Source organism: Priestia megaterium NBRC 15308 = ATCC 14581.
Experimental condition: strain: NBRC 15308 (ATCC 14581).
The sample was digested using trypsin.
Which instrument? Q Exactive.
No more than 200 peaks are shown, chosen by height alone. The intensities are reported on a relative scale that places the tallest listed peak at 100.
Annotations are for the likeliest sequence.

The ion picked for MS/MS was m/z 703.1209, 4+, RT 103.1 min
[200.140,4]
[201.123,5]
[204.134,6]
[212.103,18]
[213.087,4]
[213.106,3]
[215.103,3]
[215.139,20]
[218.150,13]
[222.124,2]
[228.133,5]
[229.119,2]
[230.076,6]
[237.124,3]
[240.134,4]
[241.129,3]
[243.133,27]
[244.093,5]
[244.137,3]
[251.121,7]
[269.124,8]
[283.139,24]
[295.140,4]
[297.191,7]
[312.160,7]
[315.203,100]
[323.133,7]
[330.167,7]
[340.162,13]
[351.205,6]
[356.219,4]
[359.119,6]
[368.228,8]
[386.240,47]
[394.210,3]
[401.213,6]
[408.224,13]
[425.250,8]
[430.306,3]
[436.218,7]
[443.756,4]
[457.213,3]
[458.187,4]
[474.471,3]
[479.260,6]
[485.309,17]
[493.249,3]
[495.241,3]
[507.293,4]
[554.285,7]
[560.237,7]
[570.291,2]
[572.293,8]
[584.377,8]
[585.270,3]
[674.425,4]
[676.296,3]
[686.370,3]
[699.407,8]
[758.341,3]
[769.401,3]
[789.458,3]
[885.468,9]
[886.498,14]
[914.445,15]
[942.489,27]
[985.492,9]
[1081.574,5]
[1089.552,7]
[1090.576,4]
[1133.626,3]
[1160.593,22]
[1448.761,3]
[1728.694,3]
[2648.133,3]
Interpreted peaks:
y2-H2O 200.140
y2-NH3 201.123
int. PN 212.103
int. PN iso1 213.106
int. DV 215.103
a2 215.139
y2 218.150
int. LN 228.133
int. DL 229.119
int. ND 230.076
int. APA 240.134
b2 243.133
int. GGE 244.093
b2 iso1 244.137
int. GPN 269.124
int. PNA 283.139
y3-H2O 297.191
y3 315.203
int. LTD 330.167
int. GPNA 340.162
b3 356.219
int. GGED 359.119
y4-H2O 368.228
y4 386.240
int. DLND 458.187
y5 485.309
b5-H2O 554.285
b5 572.293
y6 584.377
y7 699.407
y16-H2O²⁺ 769.401
y9 885.468
b8 914.445
y10 942.489
b9 985.492
y11 1089.552
y12 1160.593
Assignment: LELTDLNDALVGPNAIAFGGEDVVAPAK (0.99)
Modifications: none; Chemical formula: C125H201N31O42; Intensity explained: 73%; Backbone bonds with an ion: 15 of 27; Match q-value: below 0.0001; From protein: Large ribosomal subunit protein uL10 (rplJ, A0A0B6ANX8); Location: 67-94; Organism: Priestia megaterium; Observed mass: 2808.454 Da